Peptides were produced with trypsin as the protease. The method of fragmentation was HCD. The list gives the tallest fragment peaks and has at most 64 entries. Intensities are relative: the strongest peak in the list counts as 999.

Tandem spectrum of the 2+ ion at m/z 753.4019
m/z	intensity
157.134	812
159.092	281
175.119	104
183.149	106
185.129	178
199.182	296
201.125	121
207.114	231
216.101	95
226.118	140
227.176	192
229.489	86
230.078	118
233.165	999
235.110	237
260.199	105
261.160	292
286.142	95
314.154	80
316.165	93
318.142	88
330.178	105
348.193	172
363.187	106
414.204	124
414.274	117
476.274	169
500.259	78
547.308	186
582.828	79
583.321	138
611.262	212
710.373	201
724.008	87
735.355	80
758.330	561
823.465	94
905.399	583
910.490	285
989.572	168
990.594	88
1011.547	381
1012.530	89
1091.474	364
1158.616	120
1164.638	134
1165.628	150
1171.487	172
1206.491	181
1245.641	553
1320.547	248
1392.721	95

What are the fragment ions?
233.17 -> a2 | 1245.64 -> y11 | 1011.55 -> y9 | 261.16 -> b2 | 910.49 -> y8 | 710.37 -> y6 | 547.31 -> y5 | 348.19 -> b3 | 476.27 -> y4 | 1158.62 -> y10 | 363.19 -> y3 | 330.18 -> b3-H2O | 1392.72 -> y12 | 823.47 -> y7 | 1012.53 -> b9-H2O

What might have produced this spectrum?
IFSFTSLYALSEK
ID confidence: 99%
Alternative assignments: none in contention

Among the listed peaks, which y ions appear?
y3, y4, y5, y6, y7, y8, y9, y10, y11 and y12.

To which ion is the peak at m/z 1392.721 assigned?
mz=1392.721; ion=y12; description=the last 12 residues (FSFTSLYALSEK), charge 1+

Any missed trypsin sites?
No, none.

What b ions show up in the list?
b2 and b3.